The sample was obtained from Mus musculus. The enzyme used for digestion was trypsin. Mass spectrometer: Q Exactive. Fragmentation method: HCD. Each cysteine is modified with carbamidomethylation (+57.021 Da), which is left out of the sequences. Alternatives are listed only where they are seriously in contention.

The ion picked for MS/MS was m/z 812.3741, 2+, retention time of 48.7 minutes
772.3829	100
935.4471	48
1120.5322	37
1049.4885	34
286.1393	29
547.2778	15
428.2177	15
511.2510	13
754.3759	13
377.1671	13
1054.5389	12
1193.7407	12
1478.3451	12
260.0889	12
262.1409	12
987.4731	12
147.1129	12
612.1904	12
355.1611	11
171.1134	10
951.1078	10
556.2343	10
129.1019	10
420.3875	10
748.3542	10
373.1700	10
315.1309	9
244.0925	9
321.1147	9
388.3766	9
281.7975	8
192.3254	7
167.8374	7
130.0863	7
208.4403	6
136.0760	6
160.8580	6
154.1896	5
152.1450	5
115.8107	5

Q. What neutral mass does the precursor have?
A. The expression (m/z − 1.00728) × 2 evaluates to 1622.734 Da.

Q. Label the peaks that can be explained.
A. y1 +K = 147.1129; y2 +D = 262.1409; y3 +D = 377.1671; y5 +GL = 547.2778; y7 +PQ = 772.3829; y8 +Y = 935.4471; y9 +N = 1049.4885; y10 +A = 1120.5322; b2 +LG = 171.1134; b3 +D = 286.1393; b4 +S = 373.1700; y1-H2O = 129.1019; y1-NH3 = 130.0863; y7-H2O = 754.3759; b4-H2O = 355.1611; int GDS = 260.0889; int PQGLD = 511.2510; Y immonium = 136.0760

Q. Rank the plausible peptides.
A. LGDSMANYPQGLDDK - confident

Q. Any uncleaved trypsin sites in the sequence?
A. No missed cleavages.